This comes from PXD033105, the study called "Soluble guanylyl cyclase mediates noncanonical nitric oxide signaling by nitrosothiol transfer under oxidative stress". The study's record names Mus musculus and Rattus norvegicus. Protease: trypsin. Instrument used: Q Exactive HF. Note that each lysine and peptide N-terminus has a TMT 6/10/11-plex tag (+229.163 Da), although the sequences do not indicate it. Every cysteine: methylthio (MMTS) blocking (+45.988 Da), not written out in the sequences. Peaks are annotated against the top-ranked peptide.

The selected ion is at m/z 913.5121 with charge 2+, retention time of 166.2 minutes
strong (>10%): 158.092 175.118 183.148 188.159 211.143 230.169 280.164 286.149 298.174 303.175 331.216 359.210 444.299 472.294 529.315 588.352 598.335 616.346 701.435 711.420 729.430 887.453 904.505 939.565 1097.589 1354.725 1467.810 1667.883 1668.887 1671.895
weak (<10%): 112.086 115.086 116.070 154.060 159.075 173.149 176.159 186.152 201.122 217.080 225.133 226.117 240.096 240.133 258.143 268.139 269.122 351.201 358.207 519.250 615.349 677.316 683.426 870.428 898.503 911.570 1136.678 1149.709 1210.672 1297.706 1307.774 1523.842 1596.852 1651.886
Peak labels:
112.086,immonium R-NH3
158.092,y1-NH3
159.075,int SA
175.118,y1
183.148,int LP-CO
201.122,int SL
211.143,int LP
217.080,int SE
230.169,tag ion
240.133,int LGS-H2O
258.143,int LGS
280.164,int SLP-H2O
286.149,y2-NH3
298.174,int SLP
303.175,y2
331.216,a1
359.210,b1
444.299,a2
472.294,b2
519.250,y4
529.315,b3
588.352,a4
598.335,b4-H2O
616.346,b4
677.316,y6
701.435,a5
711.420,b5-H2O
729.430,b5
870.428,y8-NH3
887.453,y8
904.505,p-H2O 2+
911.570,a7
939.565,b7
1097.589,y10
1149.709,b9
1210.672,y11
1297.706,y12
1307.774,b11
1354.725,y13
1467.810,y14
1523.842,b13
Best match: ELGSLPLPLSASEQR - high
PTMs: only the fixed ones
Chemical formula: C77[13C]4H137N20[15N]O26
Monoisotopic mass: 1825.0148 Da
Precursor mass error: -2.8 ppm
Cleavages seen: 10 of 14
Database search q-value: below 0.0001
Neutral mass: 1825.010 Da
Residues the ladder does not order: P6-L7, P8-L9, S10-A11, S12-E13